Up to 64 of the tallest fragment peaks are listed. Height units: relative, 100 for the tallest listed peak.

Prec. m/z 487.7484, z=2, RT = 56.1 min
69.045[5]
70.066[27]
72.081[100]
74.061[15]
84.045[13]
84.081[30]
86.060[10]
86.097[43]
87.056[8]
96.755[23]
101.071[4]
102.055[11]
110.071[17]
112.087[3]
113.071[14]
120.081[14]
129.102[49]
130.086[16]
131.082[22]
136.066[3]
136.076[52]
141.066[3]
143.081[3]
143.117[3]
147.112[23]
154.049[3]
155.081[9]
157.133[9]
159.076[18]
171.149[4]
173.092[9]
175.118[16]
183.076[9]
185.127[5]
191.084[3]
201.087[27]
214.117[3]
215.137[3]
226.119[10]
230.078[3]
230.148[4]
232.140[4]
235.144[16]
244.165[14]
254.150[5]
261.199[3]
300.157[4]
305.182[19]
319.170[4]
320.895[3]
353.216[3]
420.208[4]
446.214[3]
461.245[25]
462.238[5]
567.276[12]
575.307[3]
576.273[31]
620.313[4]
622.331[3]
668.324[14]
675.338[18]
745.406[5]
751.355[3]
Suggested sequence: EAVVDAASGR
Assignment confidence: firm
Mods: none
Precursor mass error: -0.6 ppm
Precursor neutral mass: 973.482 Da
Stretches of unproven order: E1-A2
Peak assignments: 72.081 [Imm-V]; 84.045 [Imm-E-H2O]; 102.055 [a1]; 112.087 [Imm-R-NH3]; 173.092 [a2]; 175.118 [y1]; 183.076 [b2-H2O]; 201.087 [b2]; 232.140 [y2]; 300.157 [b3]; 319.170 [y3]; 461.245 [y5]; 567.276 [b6-H2O]; 576.273 [y6]; 675.338 [y7]

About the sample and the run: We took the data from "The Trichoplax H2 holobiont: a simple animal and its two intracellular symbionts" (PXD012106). The sample was taken from Trichoplax sp. H2. Sample conditions: material: whole animals. enzyme=trypsin. Instrument: Q Exactive; fragmentation: HCD.